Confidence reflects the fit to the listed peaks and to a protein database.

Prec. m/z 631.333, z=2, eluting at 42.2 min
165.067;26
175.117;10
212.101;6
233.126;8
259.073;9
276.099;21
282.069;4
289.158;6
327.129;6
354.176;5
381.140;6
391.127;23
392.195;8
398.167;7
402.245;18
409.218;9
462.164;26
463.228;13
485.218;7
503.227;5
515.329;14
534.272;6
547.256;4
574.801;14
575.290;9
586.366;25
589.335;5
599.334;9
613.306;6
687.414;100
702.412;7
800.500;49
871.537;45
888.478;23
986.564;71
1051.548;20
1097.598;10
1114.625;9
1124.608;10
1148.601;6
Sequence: M(ox)QDAITAILNR
How sure: 99%
Theoretical neutral mass: 1260.6496 Da
Explained intensity: 70%
Precursor neutral mass: 1260.651 Da
Stretches of unproven order: none
Annotated peaks: y_1 = 175.117, b_2-CH4SO = 212.101, b_2-NH3 = 259.073, b_2 = 276.099, y_2 = 289.158, b_3-CH4SO = 327.129, b_3 = 391.127, b_4-CH4SO = 398.167, y_3 = 402.245, b_4 = 462.164, y_4 = 515.329, y_5 = 586.366, parent-CH4SO(2+) = 599.334, y_6 = 687.414, y_7 = 800.500, y_8 = 871.537, y_9 = 986.564, y_10-NH3 = 1097.598, y_10 = 1114.625

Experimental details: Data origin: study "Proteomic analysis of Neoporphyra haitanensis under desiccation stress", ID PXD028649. The specimen is from Pyropia haitanensis. The sample: material: thalli; treatment: desiccation to 5% relative water content. Digestion of the proteins employed trypsin. How were the spectra acquired? On Orbitrap Fusion Lumos, using HCD.